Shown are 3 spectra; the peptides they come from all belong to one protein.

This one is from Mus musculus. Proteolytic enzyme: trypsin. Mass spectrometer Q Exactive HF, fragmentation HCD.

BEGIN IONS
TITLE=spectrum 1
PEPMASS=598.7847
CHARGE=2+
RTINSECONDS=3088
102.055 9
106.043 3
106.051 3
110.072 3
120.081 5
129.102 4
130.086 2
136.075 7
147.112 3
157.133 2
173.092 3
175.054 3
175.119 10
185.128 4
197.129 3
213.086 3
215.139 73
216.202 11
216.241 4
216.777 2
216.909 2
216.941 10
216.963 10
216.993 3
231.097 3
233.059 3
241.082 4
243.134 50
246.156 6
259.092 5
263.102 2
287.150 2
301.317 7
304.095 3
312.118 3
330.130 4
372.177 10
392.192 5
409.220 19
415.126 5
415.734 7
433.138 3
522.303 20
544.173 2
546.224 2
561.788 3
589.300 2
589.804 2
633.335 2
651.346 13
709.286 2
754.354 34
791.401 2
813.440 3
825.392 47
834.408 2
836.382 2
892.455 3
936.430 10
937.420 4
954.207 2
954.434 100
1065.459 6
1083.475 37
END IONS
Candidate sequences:
* IEEACEIYAR (almost certain, 99%)
Fragment assignments:
102.055 → imm. E
136.075 → imm. Y
175.054 → int. AC
175.119 → y1
215.139 → a2
231.097 → int. EE-CO
233.059 → int. CE
241.082 → int. EE-H2O
243.134 → b2
246.156 → y2
259.092 → int. EE
304.095 → int. EAC
312.118 → int. EEA-H2O
330.130 → int. EEA
372.177 → b3
392.192 → y3-NH3
409.220 → y3
433.138 → int. EEAC
522.303 → y4
546.224 → b5
633.335 → y5-H2O
651.346 → y5
754.354 → y6
825.392 → y7
936.430 → y8-H2O
954.434 → y8
1065.459 → y9-H2O
1083.475 → y9

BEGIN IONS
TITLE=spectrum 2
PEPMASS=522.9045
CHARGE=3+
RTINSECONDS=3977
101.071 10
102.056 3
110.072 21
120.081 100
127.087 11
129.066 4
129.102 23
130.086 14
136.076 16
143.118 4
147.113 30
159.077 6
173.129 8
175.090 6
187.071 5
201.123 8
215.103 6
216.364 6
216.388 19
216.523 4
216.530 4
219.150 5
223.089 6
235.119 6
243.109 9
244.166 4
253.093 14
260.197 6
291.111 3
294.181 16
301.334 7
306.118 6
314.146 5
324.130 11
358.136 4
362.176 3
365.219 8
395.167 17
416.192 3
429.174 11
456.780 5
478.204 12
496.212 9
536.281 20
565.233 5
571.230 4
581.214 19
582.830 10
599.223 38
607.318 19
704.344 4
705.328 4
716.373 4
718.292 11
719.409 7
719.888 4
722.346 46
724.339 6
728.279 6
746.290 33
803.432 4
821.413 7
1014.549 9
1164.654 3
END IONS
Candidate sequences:
* HDAATCFVDAGNAFK (almost certain, 99%)
Fragment assignments:
101.071 → int. AG-CO
110.072 → imm. H
120.081 → imm. F
129.066 → int. AG
129.102 → y1-H2O
130.086 → y1-NH3
147.113 → y1
159.077 → int. DA-CO
187.071 → int. DA
215.103 → int. VD
243.109 → int. AGN
253.093 → b2
291.111 → b6-H2O++
294.181 → y2
306.118 → b3-H2O
314.146 → int. AGNA
324.130 → b3
358.136 → int. DAGN
365.219 → y3
395.167 → b4
478.204 → b5-H2O
496.212 → b5
536.281 → y5
571.230 → a6
581.214 → b6-H2O
599.223 → b6
607.318 → y6
718.292 → a7
722.346 → y7
728.279 → b7-H2O
746.290 → b7
821.413 → y8

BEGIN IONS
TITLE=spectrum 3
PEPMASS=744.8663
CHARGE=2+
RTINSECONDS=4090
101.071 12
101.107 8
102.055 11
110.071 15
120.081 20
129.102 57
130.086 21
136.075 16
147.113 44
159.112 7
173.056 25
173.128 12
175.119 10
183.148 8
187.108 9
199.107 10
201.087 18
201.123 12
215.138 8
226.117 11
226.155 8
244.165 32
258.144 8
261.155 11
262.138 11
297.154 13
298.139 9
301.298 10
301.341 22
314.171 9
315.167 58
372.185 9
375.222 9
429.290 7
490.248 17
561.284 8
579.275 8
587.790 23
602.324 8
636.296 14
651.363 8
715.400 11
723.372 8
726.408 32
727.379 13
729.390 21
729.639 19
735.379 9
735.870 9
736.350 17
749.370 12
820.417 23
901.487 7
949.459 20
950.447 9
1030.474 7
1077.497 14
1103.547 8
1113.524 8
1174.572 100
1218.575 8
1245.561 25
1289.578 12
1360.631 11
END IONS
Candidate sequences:
* KADPQEAINCLMR (almost certain, 99%)
Fragment assignments:
101.071 → imm. Q
101.107 → a1
102.055 → imm. E
175.119 → y1
297.154 → b3-H2O
298.139 → b3-NH3
314.171 → int. EAI
315.167 → b3
579.275 → y10-NH3++
587.790 → y10++
636.296 → y5
735.870 → parent-H2O++
736.350 → parent-NH3++
820.417 → y7
949.459 → y8
1174.572 → y10
1360.631 → y12

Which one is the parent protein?
Alpha-soluble NSF attachment protein (Napa, Q9DB05).

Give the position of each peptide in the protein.
IEEACEIYAR (38-47), HDAATCFVDAGNAFK (79-93), KADPQEAINCLMR (94-106).

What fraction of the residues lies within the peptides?
Coverage = 38/295 residues = 13%.